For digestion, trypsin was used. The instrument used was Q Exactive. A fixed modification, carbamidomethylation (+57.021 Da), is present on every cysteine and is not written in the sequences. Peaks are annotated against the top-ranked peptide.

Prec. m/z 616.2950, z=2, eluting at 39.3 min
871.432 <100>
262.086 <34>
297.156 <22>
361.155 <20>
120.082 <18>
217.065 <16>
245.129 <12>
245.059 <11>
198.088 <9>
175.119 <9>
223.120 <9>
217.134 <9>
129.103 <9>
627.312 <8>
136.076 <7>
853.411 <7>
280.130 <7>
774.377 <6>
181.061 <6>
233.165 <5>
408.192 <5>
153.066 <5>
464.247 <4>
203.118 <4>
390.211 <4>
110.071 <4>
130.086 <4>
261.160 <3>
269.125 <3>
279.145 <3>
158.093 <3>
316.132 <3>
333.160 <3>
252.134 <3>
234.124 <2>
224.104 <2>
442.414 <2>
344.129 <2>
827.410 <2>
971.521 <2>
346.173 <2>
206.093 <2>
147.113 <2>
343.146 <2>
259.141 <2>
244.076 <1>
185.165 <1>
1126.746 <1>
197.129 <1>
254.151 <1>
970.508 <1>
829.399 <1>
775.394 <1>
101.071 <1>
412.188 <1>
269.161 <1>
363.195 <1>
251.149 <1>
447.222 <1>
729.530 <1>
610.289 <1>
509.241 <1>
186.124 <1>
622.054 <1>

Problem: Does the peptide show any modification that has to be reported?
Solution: Yes, this peptide has oxidation on M1.

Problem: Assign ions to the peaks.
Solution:
y1	175.119
y3	363.195
y4	464.247
y5	627.312
y6	774.377
y7	871.432
y8	970.508
b2	262.086
b3	361.155
y1-NH3	158.093
y2-NH3	259.141
y3-NH3	346.173
y4-NH3	447.222
y5-NH3	610.289
b2-CH4SO	198.088
b2-H2O	244.076
b2-NH3	245.059
b3-CH4SO	297.156
b3-H2O	343.146
b3-NH3	344.129
a3	333.160
internal VP	197.129
internal PF-CO	217.134
internal PF	245.129
internal PFY	408.192
internal FYT	412.188
internal PFYT	509.241
imm(F)	120.082
imm(Y)	136.076

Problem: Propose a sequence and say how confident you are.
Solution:
1. M[+15.9949]NVPFYTSTR, probability 99%

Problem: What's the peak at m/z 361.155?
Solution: m/z 361.155, ion b3, the first 3 residues (MNV), charge 1+.

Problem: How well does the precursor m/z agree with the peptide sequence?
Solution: Using the theoretical m/z of 616.2924, one obtains an error of +4.2 ppm.

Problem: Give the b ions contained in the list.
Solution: b2 and b3.

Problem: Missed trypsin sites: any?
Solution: No site was missed.